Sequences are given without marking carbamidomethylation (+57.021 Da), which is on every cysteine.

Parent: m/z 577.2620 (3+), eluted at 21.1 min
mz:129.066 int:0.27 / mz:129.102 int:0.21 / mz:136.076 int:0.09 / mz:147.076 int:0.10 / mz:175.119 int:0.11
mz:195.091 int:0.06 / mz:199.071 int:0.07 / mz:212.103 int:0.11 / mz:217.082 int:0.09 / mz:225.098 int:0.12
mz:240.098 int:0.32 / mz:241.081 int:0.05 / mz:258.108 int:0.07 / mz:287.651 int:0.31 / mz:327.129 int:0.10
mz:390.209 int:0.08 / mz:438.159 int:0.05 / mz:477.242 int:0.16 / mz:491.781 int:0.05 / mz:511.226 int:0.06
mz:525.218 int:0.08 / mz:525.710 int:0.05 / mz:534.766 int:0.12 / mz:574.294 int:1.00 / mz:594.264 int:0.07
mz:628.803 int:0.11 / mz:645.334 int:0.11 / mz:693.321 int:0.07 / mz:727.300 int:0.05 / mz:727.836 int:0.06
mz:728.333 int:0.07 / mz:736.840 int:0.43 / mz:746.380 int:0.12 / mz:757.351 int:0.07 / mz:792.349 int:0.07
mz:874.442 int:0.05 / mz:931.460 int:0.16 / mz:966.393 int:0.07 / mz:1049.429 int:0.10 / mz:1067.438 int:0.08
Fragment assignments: y1 (175.12), y4 (390.21), y5 (477.24), y6 (574.29), y6^2 (287.65), y7 (645.33), y8 (746.38), y9 (874.44), y10 (931.46), y11^2 (534.77), y13^2 (628.80), y14^2 (693.32), y15^2 (736.84), b2 (258.11), y15-H2O^2 (727.84), y15-NH3^2 (728.33), y16-NH3^2 (792.35), b2-H2O (240.10), b2-NH3 (241.08), b3-H2O (327.13), b9-H2O (966.39), b10-H2O (1067.44), internal-SE-H2O (199.07), internal-SE (217.08)
Candidates, best first:
* EQSESTHGQTAPSTGGR (firm)
Mods: none
Formula: C67H108N24O30
Intensity explained: 72%
Backbone bonds with an ion: 12 of 16
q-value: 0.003
Protein: Filaggrin (FLG, P20930)
Protein positions: 1449-1465
Organism: Homo sapiens
Precursor neutral mass: 1728.764 Da
Residues whose order the peaks leave open: E1-Q2, S5-T6, T14-G16

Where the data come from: In terms of species, the sample is from Homo sapiens. Sample details: material: reconstructed human epidermis. Enzyme: trypsin. Spectra from Q Exactive HF.